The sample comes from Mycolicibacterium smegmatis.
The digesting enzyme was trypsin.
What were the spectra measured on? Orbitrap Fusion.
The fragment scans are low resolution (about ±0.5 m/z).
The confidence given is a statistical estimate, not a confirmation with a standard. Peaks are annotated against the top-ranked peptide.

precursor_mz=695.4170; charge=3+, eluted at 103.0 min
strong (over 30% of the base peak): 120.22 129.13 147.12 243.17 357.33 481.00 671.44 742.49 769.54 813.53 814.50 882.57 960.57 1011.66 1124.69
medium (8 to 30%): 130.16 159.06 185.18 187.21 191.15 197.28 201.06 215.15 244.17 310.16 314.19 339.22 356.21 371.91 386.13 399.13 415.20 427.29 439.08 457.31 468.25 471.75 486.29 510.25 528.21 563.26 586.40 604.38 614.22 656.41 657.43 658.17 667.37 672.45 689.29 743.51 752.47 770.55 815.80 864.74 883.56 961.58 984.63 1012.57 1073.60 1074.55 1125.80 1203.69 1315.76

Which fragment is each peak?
{"147.12": "y(1) +K", "357.33": "y(3) +PL", "486.29": "y(4) +E", "671.44": "y(6) +GK", "742.49": "y(7) +A", "371.91": "y(7) 2+", "813.53": "y(8) +A", "960.57": "y(9) +F", "481.00": "y(9) 2+", "1073.60": "y(10) +I", "1315.76": "y(12) +LE", "656.41": "b(6)", "769.54": "b(7) +I", "882.57": "b(8) +L", "1011.66": "b(9) +E", "1124.69": "b(10) +I", "563.26": "b(10) 2+", "864.74": "b(16) 2+", "129.13": "y(1)-H2O", "243.17": "y(2)-NH3", "339.22": "y(3)-H2O", "752.47": "b(7)-NH3", "120.22": "imm(F)", "657.43": "b(6) 13C", "672.45": "y(6) 13C", "743.51": "y(7) 13C", "770.55": "b(7) 13C", "814.50": "y(8) 13C", "883.56": "b(8) 13C", "961.58": "y(9) 13C", "1012.57": "b(9) 13C", "1074.55": "y(10) 13C", "1125.80": "b(10) 13C"}

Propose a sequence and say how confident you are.
1) KLTLAEILEIFAAGKEPLK (almost certain)

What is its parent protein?
Cyclopropane fatty-acyl-phospholipid synthase (MSMEI_6119, I7FML1), residues 15 to 33.

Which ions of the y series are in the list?
y1, y3, y4, y6, y7, y8, y9, y10 and y12.